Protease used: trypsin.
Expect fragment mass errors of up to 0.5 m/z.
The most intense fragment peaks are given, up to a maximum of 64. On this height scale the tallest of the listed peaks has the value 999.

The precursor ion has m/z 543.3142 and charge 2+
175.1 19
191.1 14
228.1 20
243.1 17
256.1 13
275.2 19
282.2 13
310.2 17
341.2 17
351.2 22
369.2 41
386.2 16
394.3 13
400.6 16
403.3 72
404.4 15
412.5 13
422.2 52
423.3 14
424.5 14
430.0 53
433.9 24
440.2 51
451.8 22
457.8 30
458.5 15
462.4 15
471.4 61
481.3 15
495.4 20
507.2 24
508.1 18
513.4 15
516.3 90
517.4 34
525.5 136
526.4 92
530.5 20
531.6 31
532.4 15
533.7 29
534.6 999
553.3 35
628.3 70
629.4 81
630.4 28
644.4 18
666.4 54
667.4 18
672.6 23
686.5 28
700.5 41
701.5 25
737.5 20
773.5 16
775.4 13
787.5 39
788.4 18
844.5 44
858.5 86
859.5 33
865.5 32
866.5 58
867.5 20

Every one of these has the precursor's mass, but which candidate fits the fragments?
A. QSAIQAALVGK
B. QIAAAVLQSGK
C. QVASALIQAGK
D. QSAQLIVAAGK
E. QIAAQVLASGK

C (QVASALIQAGK).

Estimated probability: 99%
Labelled peaks: 369.2 [b4-NH3+] | 403.3 [y4+] | 404.4 [y4+ isotope] | 430.0 [y9++] | 440.2 [b5-NH3+] | 516.3 [y5+] | 517.4 [y5+ isotope] | 534.6 [p-H2O++] | 553.3 [b6-NH3+] | 629.4 [y6+] | 630.4 [y6+ isotope] | 666.4 [b7-NH3+] | 667.4 [b7-NH3+ isotope] | 700.5 [y7+] | 787.5 [y8+] | 788.4 [y8+ isotope] | 858.5 [y9+] | 859.5 [y9+ isotope] | 865.5 [b9-NH3+]